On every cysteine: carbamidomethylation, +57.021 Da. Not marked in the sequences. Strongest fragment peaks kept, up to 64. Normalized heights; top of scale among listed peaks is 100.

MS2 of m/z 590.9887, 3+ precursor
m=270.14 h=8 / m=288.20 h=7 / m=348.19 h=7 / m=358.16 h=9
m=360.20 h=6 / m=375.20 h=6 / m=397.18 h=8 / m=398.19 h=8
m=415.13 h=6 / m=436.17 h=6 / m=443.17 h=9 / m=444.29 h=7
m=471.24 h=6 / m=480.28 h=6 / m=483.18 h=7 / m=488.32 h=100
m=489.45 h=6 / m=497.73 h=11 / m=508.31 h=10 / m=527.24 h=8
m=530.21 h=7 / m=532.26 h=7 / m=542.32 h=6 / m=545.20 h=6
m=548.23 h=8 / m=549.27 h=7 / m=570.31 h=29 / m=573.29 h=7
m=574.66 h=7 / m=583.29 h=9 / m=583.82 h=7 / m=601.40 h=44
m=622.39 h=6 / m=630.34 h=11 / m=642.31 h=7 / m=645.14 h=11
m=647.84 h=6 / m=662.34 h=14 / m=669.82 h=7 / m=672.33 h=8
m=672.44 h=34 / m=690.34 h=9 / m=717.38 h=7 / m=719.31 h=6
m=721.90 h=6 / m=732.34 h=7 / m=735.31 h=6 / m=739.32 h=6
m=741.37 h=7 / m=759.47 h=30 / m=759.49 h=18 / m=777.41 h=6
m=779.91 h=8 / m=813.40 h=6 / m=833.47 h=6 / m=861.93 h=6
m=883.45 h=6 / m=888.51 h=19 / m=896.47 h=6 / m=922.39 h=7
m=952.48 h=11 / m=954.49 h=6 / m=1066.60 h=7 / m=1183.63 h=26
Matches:
#1 VLIDEPDTESAISILR, 99%
Formula: C77H131N19O28 | Calculated monoisotopic mass: 1769.9411 Da | Precursor mass error: +1.8 ppm | Share of listed intensity explained: 48% | Cleavages seen: 8 of 15 | Protein: Chaperone protein ClpB (clpB, A0A1J7CHJ3) | Protein positions: 334-349 | Order not fixed by the main ion series: V1-L2, I3-E5, P6-T8, S13-I14, L15-R16
Matched peaks: y2+ (288.20), y4+ (488.32), y5+ (601.40), y6+ (672.44), y7+ (759.47), y8+ (888.51), y14++ (779.91), b5+ (570.31), b8+ (883.45), y11-H2O+ (1183.63), a5+ (542.32), int IDE (358.16), int EPDT (443.17), int LIDE (471.24), int PDTES (530.21)

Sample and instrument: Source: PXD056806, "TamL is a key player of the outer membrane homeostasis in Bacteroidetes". Derived from Flavobacterium johnsoniae. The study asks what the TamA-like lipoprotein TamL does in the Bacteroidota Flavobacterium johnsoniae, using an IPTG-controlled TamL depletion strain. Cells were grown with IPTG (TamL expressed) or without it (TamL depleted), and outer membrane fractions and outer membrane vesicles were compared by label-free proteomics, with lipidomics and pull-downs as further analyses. Sample conditions: medium: CYE medium. Digestion enzyme: trypsin. The mass spectrometer used for acquisition was timsTOF Pro.